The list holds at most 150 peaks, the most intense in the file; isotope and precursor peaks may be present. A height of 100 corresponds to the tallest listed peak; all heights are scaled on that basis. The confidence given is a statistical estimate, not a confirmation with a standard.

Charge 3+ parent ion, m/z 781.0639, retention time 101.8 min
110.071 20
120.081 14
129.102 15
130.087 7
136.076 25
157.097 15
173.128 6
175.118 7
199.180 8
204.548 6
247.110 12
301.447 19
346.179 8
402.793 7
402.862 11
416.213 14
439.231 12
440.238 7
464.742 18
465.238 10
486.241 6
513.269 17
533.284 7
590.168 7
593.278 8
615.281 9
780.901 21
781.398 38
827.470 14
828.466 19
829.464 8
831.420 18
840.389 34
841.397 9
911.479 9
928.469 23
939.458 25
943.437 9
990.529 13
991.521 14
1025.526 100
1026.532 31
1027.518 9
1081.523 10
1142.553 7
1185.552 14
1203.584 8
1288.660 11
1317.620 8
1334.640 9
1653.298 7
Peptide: [Carbamyl]-GQTREPQVYTLPPPTEELSR
ID confidence: 0.35
Not ruled out: other, 0.65
Measured neutral mass: 2340.170 Da
Annotated peaks: 175.118 [y1], 831.420 [y7], 416.213 [y7²⁺], 928.469 [y8], 464.742 [y8²⁺], 1025.526 [y9], 513.269 [y9²⁺], 486.241 [b4], 615.281 [b5], 840.389 [b7], 939.458 [b8], 1203.584 [b10], 1185.552 [b10-H2O], 593.278 [b10-H2O²⁺], 136.076 [Imm-Y], 841.397 [b7 M+1], 1026.532 [y9 M+1]

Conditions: Sampled organism(s): Sus scrofa domesticus. Protease: trypsin. Tandem mass spectra were obtained on Q Exactive HF by means of HCD fragmentation.